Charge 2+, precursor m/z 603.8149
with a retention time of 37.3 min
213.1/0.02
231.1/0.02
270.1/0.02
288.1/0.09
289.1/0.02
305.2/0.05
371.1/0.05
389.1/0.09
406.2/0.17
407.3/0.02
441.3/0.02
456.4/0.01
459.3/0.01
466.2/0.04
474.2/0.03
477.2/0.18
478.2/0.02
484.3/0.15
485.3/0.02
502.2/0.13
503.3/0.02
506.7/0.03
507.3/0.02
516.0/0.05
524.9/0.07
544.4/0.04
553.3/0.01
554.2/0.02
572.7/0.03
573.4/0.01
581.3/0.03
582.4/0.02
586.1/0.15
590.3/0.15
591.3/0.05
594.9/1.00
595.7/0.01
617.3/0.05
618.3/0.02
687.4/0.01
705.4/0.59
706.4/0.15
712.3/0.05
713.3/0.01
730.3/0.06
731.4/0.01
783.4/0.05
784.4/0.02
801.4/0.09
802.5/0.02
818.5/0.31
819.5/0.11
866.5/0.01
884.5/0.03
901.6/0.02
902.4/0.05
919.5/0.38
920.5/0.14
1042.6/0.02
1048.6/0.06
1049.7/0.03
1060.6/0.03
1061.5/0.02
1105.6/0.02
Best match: TGETLDLATGTK
Assignment confidence: 99%
Other possibilities: none
Elemental formula: C50H87N13O21 | Calculated monoisotopic mass: 1205.6139 Da | Share of listed intensity explained: 89% | Backbone bonds with an ion: 10 of 11 | Observed mass: 1205.615 Da
What each peak is:
270.1  b3-18
288.1  b3
305.2  y3
371.1  b4-18
389.1  b4
406.2  y4
407.3  y4+i
474.2  a5
477.2  y5
478.2  y5+i
484.3  b5-18
485.3  b5-18+i
502.2  b5
503.3  b5+i
524.9  y10(2+)
590.3  y6
591.3  y6+i
594.9  p-18(2+)
617.3  b6
618.3  b6+i
687.4  y7-18
705.4  y7
706.4  y7+i
712.3  b7-18
713.3  b7-18+i
730.3  b7
731.4  b7+i
783.4  b8-18
784.4  b8-18+i
801.4  b8
802.5  b8+i
818.5  y8
819.5  y8+i
884.5  b9-18
902.4  b9
919.5  y9
920.5  y9+i
1042.6  b11-18
1048.6  y10
1049.7  y10+i
1060.6  b11
1061.5  b11+i
1105.6  y11

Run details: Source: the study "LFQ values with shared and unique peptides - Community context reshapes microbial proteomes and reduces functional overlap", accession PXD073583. Protease used: trypsin. MS/MS fragmentation: CID. The fragment scans are low resolution (about ±0.5 m/z).